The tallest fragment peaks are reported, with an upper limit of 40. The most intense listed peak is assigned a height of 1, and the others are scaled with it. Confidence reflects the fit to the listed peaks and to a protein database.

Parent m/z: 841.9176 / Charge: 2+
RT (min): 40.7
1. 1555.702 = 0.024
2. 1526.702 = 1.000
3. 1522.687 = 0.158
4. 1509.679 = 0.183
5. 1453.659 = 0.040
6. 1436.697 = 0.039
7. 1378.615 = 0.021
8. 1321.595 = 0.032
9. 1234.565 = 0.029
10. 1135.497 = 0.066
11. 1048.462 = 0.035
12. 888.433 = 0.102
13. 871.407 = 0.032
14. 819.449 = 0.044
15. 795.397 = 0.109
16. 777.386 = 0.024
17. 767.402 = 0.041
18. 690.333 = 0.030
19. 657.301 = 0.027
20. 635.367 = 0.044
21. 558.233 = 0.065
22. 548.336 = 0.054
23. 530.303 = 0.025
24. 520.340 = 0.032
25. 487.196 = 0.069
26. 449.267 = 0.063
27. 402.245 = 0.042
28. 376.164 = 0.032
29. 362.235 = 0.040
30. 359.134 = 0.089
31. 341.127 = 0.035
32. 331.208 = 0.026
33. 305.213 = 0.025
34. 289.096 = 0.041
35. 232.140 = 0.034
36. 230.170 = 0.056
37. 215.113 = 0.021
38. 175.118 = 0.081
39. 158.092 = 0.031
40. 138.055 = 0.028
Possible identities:
- [TMTpro]-GSVSC[Carbamidomethyl]PTC[Carbamidomethyl]QAVGR - 99%
Chemical formula: C61[13C]7H116N20[15N]2O23S2
Error: +0.3 ppm
Bond coverage: 11 of 12
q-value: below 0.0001
Assigned peaks: 158.092: y1-NH3, 175.118: y1, 215.113: y2-NH3, 232.140: y2, 305.213: tag ion, 331.208: y3, 362.235: b1, 402.245: y4, 449.267: b2, 487.196: internal-PTC[Carbamidomethyl]Q, 520.340: a3, 530.303: y5, 548.336: b3, 558.233: internal-PTC[Carbamidomethyl]QA, 635.367: b4, 657.301: internal-PTC[Carbamidomethyl]QAV, 690.333: y6, 767.402: a5, 777.386: b5-H2O, 795.397: b5, 871.407: y8-NH3, 888.433: y8, 1048.462: y9, 1135.497: y10, 1234.565: y11, 1321.595: y12

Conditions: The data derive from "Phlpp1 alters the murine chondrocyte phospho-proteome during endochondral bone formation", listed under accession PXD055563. Sample: Mus musculus. Sample details: material: chondrocytes; extract: total protein (unenriched); fraction: 09. Enzyme used for proteolysis: trypsin. The experiment used Orbitrap Fusion Lumos as its mass spectrometer.